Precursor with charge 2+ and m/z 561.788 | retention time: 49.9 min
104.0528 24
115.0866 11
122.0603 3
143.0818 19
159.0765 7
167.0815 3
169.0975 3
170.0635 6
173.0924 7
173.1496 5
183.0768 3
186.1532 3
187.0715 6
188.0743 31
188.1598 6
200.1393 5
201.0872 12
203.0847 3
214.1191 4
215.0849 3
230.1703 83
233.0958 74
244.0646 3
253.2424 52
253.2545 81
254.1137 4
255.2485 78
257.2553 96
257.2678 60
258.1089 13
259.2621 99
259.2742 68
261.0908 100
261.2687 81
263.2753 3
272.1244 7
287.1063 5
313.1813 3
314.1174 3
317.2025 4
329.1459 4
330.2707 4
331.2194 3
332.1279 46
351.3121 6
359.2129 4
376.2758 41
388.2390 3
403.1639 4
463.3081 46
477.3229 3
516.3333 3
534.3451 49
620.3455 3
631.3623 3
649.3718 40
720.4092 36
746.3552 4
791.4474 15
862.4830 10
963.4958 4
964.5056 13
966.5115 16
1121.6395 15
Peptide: MEAAADASK[TMT6plex], high, 99%
Monoisotopic mass: 1121.5590 Da
Annotated peaks:
- b2, 261.09
- cleaved tag, 230.17
- a2, 233.10
- y3, 534.35
- y2, 463.31
- b3, 332.13
- y1, 376.28
- y4, 649.37
- y5, 720.41
- immonium M, 104.05
- y6, 791.45
- AAD internal, 258.11
- y7, 862.48
- EAA internal, 272.12
- b4, 403.16
- AAA internal, 214.12
- EAA-H2O internal, 254.11
- AAAD internal, 329.15
- y4-H2O, 631.36
- b3-H2O, 314.12
- y3-H2O, 516.33

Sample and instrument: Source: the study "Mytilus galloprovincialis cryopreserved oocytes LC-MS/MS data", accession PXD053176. In terms of species, the sample is from Mytilus galloprovincialis. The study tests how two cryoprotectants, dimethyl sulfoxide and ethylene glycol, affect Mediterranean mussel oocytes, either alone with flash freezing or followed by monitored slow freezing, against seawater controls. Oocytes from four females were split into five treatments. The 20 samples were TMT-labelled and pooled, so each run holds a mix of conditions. Protein extraction, acetone precipitation, TCEP reduction, iodoacetamide alkylation, trypsin digestion, TMT10plex labelling, multiplexing and pre-fractionation into 8 fractions; LC-ESI-MS/MS on an LTQ Orbitrap Elite. Protease: trypsin. The spectra were recorded on LTQ Orbitrap Elite.